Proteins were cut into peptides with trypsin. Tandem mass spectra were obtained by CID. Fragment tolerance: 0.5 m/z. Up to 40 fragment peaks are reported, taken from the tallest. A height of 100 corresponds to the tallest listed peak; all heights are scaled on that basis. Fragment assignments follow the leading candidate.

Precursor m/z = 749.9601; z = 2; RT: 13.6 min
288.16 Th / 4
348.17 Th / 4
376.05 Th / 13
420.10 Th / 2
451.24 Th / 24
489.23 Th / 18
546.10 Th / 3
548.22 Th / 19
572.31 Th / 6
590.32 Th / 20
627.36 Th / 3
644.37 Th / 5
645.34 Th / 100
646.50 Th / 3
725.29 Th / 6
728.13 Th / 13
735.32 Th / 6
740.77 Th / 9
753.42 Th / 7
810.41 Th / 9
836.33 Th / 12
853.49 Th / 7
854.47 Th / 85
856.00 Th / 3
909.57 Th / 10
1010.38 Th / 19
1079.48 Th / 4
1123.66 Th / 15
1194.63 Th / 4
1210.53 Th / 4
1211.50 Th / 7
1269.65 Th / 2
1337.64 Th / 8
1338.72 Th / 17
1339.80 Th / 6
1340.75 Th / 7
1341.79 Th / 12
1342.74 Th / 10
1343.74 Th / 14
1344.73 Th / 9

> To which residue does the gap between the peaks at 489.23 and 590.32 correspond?
Gap: 101.09 | Match: threonine (T) | Residue mass: 101.05

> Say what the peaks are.
a1 = 348.17 | b1 = 376.05 | y1 = 451.24 | b2 = 489.23 | y2 = 548.22 | b3-H2O = 572.31 | b3 = 590.32 | y3-H2O = 627.36 | y3 = 645.34 | y3 M+1 = 646.50 | a4 = 725.29 | b4-H2O = 735.32 | p-H2O^2 = 740.77 | b4 = 753.42 | b5-H2O = 836.33 | b5 = 854.47 | y5 = 909.57 | y6 = 1010.38 | y7 = 1123.66

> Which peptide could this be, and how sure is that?
(+304.21)-ALTYTPPK(+304.21)
Confidence: very high, 99%
Other candidates: none in contention

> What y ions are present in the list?
y1, y2, y3, y5, y6 and y7.